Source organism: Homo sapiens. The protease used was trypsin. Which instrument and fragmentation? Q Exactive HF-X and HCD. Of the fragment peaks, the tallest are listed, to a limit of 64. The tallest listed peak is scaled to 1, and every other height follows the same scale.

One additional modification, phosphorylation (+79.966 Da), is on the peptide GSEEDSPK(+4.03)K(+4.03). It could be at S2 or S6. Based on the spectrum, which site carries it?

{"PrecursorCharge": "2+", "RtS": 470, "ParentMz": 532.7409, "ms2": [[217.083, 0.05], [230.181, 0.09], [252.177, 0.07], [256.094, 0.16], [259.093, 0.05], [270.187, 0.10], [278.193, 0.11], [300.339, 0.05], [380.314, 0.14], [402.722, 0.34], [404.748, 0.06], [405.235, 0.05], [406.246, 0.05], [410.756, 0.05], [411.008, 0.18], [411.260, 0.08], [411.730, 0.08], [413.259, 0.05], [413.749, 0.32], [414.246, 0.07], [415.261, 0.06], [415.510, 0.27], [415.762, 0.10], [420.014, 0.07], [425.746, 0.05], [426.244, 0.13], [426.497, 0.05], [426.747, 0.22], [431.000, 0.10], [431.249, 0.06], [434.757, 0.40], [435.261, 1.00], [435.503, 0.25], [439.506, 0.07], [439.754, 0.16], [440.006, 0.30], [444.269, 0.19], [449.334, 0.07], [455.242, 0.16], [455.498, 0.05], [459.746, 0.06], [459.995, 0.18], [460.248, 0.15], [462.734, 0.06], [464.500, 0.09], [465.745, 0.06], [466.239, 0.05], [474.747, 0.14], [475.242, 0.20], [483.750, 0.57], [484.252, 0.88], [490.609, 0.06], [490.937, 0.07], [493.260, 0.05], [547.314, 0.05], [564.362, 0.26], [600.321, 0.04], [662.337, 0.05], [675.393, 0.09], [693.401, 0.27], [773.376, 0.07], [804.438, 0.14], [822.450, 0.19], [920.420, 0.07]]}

Result: site S6, GSEEDS(+79.97)PK(+4.03)K(+4.03). ion(s): y4 at 547.314, y5 at 662.337 and y7 at 920.420 | fits: S6 | does not fit: S2.

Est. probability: 0.99
Fragment ions:
380.314	y3
547.314	y4
662.337	y5
920.420	y7
449.334	y4-H3PO4
564.362	y5-H3PO4
693.401	y6-H3PO4
773.376	y6-H2O
822.450	y7-H3PO4
411.730	y7-H3PO4++
455.242	y8-H3PO4++
256.094	b3-H2O
483.750	p-H3PO4++